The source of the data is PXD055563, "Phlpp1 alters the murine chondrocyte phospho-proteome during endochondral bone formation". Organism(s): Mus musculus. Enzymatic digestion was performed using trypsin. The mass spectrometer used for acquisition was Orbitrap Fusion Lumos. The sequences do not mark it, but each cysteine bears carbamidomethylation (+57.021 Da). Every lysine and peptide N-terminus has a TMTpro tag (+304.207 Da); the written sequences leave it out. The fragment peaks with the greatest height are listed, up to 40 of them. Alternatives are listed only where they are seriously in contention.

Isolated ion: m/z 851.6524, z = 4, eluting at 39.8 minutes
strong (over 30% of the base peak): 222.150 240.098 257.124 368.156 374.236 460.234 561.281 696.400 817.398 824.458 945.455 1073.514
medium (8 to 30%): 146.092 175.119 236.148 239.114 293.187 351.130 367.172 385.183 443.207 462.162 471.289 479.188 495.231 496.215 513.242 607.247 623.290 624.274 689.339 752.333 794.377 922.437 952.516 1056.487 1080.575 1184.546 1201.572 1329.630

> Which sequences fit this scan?
S[+79.9663]PPQQQQQQQQQQQQQQQQQTPGMR
Est. probability: 99%
Competing matches: none

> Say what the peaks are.
175.119: y1, 257.124: internal QQ, 385.183: internal QQQ, 443.207: y4-NH3, 460.234: y4, 471.289: b2-H3PO4, 513.242: internal QQQQ, 561.281: y5, 689.339: y6, 696.400: b4-H3PO4, 794.377: b4, 817.398: y7, 824.458: b5-H3PO4, 922.437: b5, 945.455: y8, 952.516: b6-H3PO4, 1056.487: y9-NH3, 1073.514: y9, 1080.575: b7-H3PO4, 1184.546: y10-NH3, 1201.572: y10, 1329.630: y11

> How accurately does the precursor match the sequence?
Since the calculated m/z is 851.6525, the error works out to -0.1 ppm.

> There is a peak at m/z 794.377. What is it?
Ion b4 is the peak at m/z 794.377: the first 4 residues (SPPQ), charge 1+.